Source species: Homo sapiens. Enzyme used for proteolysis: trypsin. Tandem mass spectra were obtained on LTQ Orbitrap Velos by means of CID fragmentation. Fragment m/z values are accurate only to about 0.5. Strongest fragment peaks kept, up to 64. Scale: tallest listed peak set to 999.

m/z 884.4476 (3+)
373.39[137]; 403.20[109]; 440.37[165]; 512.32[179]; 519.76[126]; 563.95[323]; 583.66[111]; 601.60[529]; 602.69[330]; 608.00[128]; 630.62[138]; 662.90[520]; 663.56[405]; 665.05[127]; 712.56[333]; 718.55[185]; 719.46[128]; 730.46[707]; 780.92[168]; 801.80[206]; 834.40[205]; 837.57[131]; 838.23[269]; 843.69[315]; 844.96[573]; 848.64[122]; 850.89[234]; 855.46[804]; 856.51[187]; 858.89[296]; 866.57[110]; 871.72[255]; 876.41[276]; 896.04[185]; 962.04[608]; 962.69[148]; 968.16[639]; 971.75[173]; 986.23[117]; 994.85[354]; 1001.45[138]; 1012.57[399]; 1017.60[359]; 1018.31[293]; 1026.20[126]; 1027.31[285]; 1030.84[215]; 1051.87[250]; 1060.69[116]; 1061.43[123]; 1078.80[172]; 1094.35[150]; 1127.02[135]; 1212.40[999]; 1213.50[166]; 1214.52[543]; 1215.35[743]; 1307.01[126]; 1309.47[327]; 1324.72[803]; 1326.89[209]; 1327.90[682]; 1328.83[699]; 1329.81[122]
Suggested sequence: VEGEVDPEPVYIPTPSVIEPM[+15.9949]KPL, leaning; alternatively VEGEVDPEPVYIPTPSVIEPMKP[+15.9949]L, doubtful; alternatively VEGEVDPEPVYIPTPSVIEP[+15.9949]MKPL, doubtful
The fragments leave the site open.
Protein: MAX gene-associated protein (MGA, Q8IWI9) | Precursor neutral mass: 2650.321 Da
Peak labels for the first candidate: 1212.40 y22++ or b22++, 855.46 b8 or b16++, 1324.72 y12, 730.46 y6, 1328.83 b12 M+1, 1327.90 b12, 1214.52 b11, 601.60 y5, 662.90 y12++, 563.95 y10++, 843.69 y7, 850.89 y15++, 896.04 b17-H2O++, 1026.20 b19++